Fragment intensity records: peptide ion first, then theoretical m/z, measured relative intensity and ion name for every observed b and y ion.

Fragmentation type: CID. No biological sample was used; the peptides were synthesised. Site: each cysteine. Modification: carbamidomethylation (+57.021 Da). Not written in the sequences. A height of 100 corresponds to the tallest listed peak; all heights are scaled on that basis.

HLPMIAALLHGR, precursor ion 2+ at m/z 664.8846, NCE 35
232.140 1 y2+
251.150 25 b2+
332.186 1 b6++
348.203 1 b3+
367.705 1 b7++
369.199 2 y3+
369.224 2 y7++
424.247 1 b8++
479.243 1 b4+
482.283 3 y4+
491.287 1 y9++
539.813 13 y10++
549.318 1 b10++
577.829 1 b11++
592.328 3 b5+
595.367 2 y5+
596.355 7 y11++
666.405 1 y6+
734.402 2 b7+
737.442 5 y7+
847.486 2 b8+
850.526 2 y8+
960.570 2 b9+
981.566 1 y9+
1078.619 100 y10+
1097.629 1 b10+
1154.650 1 b11+
1191.703 3 y11+

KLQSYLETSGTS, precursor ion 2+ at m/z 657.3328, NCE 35
207.098 4 y2+
242.186 2 b2+
264.119 3 y3+
351.151 7 y4+
370.245 10 b3+
431.737 1 b7++
452.199 24 y5+
457.277 5 b4+
482.261 1 b8++
525.777 2 b9++
554.288 3 b10++
581.241 34 y6+
604.812 100 b11++
620.340 26 b5+
694.325 24 y7+
733.424 44 b6+
857.389 7 y8+
862.467 44 b7+
944.421 15 y9+
963.515 31 b8+
1050.547 25 b9+
1072.479 4 y10+
1107.568 26 b10+
1185.563 1 y11+
1208.616 2 b11+

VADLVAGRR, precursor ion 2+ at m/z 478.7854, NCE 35
171.113 3 b2+
175.119 13 y1+
230.143 2 y4++
279.677 3 y5++
286.140 14 b3+
331.220 1 y2+
336.219 100 y6++
388.242 6 y3+
393.733 11 y7++
399.224 13 b4+
429.251 6 y8++
459.279 14 y4+
498.292 5 b5+
558.347 6 y5+
569.329 1 b6+
626.351 1 b7+
671.431 1 y6+
782.452 13 b8+
786.458 2 y7+
857.495 1 y8+

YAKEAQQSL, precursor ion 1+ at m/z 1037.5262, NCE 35
347.193 2 y3+
363.203 4 b3+
475.251 7 y4+
492.245 29 b4+
546.288 6 y5+
563.282 24 b5+
675.331 7 y6+
691.341 62 b6+
803.426 74 y7+
819.400 100 b7+
874.463 6 y8+
906.432 69 b8+

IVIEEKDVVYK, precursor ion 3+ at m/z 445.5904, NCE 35
147.113 1 y1+
205.126 1 y3++
213.160 29 b2+
254.660 1 y4++
310.176 2 y2+
312.174 1 y5++
326.244 2 b3+
356.716 1 b6++
376.221 2 y6++
409.245 4 y3+
414.229 1 b7++
440.742 1 y7++
455.286 2 b4+
463.763 1 b8++
505.264 4 y8++
508.313 3 y4+
561.806 81 y9++
584.329 1 b5+
611.340 100 y10++
623.340 4 y5+
712.424 1 b6+
751.435 1 y6+
827.451 1 b7+
880.477 3 y7+
926.519 1 b8+
1009.520 1 y8+
1025.588 1 b9+
1122.604 1 y9+

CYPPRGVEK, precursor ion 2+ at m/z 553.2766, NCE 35
276.155 2 y2+
324.101 14 b2+
343.203 2 y6++
366.168 2 b6++
375.224 1 y3+
391.730 39 y7++
421.154 3 b3+
432.245 9 y4+
473.261 8 y8++
480.224 8 b8++
518.207 7 b4+
588.346 3 y5+
674.308 4 b5+
685.399 9 y6+
731.329 1 b6+
782.452 100 y7+
830.398 5 b7+
945.515 1 y8+
959.440 11 b8+

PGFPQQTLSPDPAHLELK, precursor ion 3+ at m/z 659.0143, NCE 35
195.123 1 y3++
260.197 19 y2+
302.150 17 b3+
320.195 2 y5++
355.713 2 y6++
389.239 4 y3+
399.203 5 b4+
404.240 57 y7++
461.753 2 y8++
502.324 7 y4+
510.280 91 y9++
527.261 13 b5+
553.796 39 y10++
610.338 7 y11++
639.382 15 y5+
710.420 4 y6+
756.367 15 b7+
788.920 4 y14++
793.902 7 b15++
807.472 40 y7+
837.446 100 y15++
858.423 59 b16++
869.452 22 b8+
910.981 12 y16++
914.965 3 b17++
922.499 27 y8+
939.491 18 y17++
956.484 32 b9+
1019.552 60 y9+
1106.584 30 y10+
1168.563 17 b11+
1219.668 2 y11+
1320.716 2 y12+
1336.653 1 b13+
1715.839 1 b16+

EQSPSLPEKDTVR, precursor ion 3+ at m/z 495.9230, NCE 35
175.119 1 y1+
188.121 1 y3++
258.108 2 b2+
274.187 1 y2+
345.140 1 b3+
374.203 1 y6++
375.235 2 y3+
422.730 43 y7++
442.193 1 b4+
479.272 4 y8++
490.262 1 y4+
522.788 12 y9++
529.225 1 b5+
556.267 1 b10++
571.314 100 y10++
614.830 70 y11++
618.357 1 y5+
642.309 1 b6+
656.325 1 b12++
678.859 1 y12++
739.362 1 b7+
747.400 1 y6+
844.452 1 y7+
868.405 1 b8+
1044.568 1 y9+

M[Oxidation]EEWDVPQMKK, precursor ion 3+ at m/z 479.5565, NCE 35
147.113 1 y1+
275.208 1 y2+
277.085 4 b2+
316.183 34 y5++
365.718 100 y6++
406.128 13 b3+
406.248 13 y3+
423.231 8 y7++
516.271 13 y8++
534.307 4 y4+
580.792 22 y9++
592.207 2 b4+
631.360 26 y5+
645.313 10 y10++
645.778 10 b10++
707.234 38 b5+
730.428 2 y6+
806.303 4 b6+
845.455 1 y7+
1031.414 1 b8+
1031.534 1 y8+
1162.454 1 b9+

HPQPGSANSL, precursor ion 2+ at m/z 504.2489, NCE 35
219.134 11 y2+
235.119 17 b2+
259.130 1 b5++
333.177 5 y3+
338.164 1 b7++
363.178 30 b3+
395.186 4 b8++
404.214 5 y4+
438.702 100 b9++
460.230 1 b4+
491.246 2 y5+
517.252 2 b5+
548.267 1 y6+
604.284 10 b6+
645.320 36 y7+
675.321 10 b7+
773.379 12 y8+
789.364 19 b8+
870.432 1 y9+
876.396 11 b9+

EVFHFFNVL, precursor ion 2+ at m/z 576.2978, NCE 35
229.118 1 b2+
231.170 3 y2+
257.126 1 b4++
345.213 2 y3+
376.187 1 b3+
388.708 1 y6++
404.195 1 b6++
461.216 12 b7++
492.282 1 y4+
510.751 100 b8++
513.246 1 b4+
639.350 1 y5+
660.314 1 b5+
776.409 1 y6+
807.382 5 b6+
921.425 18 b7+
923.477 2 y7+
1020.494 13 b8+
1022.546 1 y8+

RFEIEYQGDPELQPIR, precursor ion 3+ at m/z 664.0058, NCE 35
193.132 1 y3++
217.113 1 b3++
257.161 1 y4++
288.203 1 y2+
304.177 1 b2+
313.703 2 y5++
338.177 1 b5++
378.224 1 y6++
385.256 58 y3+
419.708 7 b6++
426.751 68 y7++
433.219 3 b3+
483.738 21 b7++
484.264 21 y8++
512.775 14 y9++
513.314 31 y4+
546.303 11 b4+
569.762 31 b9++
576.804 8 y10++
618.288 6 b10++
626.398 14 y5+
658.336 1 y11++
675.346 35 b5+
682.810 10 b11++
722.857 2 y12++
739.352 41 b12++
755.441 7 y6+
803.381 100 b13++
838.409 14 b6+
843.920 1 y14++
851.907 2 b14++
852.494 66 y7+
917.455 1 y15++
966.468 8 b7+
967.521 10 y8+
1023.489 3 b8+
1024.542 17 y9+
1138.516 35 b9+
1152.601 1 y10+
1235.569 1 b10+
1315.664 1 y11+
1364.612 1 b11+
1477.696 1 b12+

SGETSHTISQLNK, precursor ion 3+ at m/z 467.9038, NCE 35
145.061 17 b2+
147.113 1 y1+
251.653 1 y4++
261.156 3 y2+
274.103 18 b3+
295.169 6 y5++
300.125 2 b6++
350.648 4 b7++
374.240 7 y3+
375.151 9 b4+
402.235 3 y7++
407.190 16 b8++
450.707 6 b9++
462.183 100 b5+
502.298 5 y4+
514.280 33 y9++
514.736 33 b10++
564.804 99 y10++
571.278 2 b11++
589.330 48 y5+
599.242 3 b6+
628.299 5 b12++
629.325 97 y11++
657.836 68 y12++
700.290 4 b7+
702.414 5 y6+
803.462 3 y7+
813.374 3 b8+
940.521 1 y8+
1028.464 1 b10+
1141.548 1 b11+